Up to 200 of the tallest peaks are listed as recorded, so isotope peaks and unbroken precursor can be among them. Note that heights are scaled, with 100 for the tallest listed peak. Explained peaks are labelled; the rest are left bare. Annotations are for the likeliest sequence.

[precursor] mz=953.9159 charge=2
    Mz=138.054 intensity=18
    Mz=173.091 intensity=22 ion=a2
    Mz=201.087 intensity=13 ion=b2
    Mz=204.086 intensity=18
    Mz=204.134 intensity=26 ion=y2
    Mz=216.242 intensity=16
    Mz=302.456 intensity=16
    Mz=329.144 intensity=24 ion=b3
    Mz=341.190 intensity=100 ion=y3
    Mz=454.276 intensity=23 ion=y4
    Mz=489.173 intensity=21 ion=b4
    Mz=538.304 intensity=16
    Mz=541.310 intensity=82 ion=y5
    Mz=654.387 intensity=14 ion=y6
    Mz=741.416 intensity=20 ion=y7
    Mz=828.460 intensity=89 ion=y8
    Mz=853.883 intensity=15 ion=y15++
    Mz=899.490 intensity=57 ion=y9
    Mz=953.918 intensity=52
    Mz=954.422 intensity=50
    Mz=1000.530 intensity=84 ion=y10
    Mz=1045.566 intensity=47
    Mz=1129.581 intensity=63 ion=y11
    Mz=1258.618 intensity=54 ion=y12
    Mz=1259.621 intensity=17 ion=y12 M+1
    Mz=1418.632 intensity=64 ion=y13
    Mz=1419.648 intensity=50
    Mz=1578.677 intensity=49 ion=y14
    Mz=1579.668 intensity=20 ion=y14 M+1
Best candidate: AEQC[Carbamidomethyl]C[Carbamidomethyl]EETASSISLHGK - 0.99
Modified residues: carbamidomethylation on C4 and carbamidomethylation on C5 | Molecular formula: C75H123N23O31S2 | Precursor error: -1.3 ppm | Intensity explained: 75% | Bond coverage: 14 of 16 | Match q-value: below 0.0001 | Protein match: Complement component C9 (C9, P02748) | Residues: 251-267 | Organism: Homo sapiens

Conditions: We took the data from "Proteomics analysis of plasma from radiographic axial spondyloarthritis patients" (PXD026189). Source organism: Homo sapiens. Experimental condition: material: depleted plasma; treatment: adalimumab; clinical group: axial spondyloarthritis, non-responder. Protein cleavage by trypsin. Instrument | Q Exactive HF.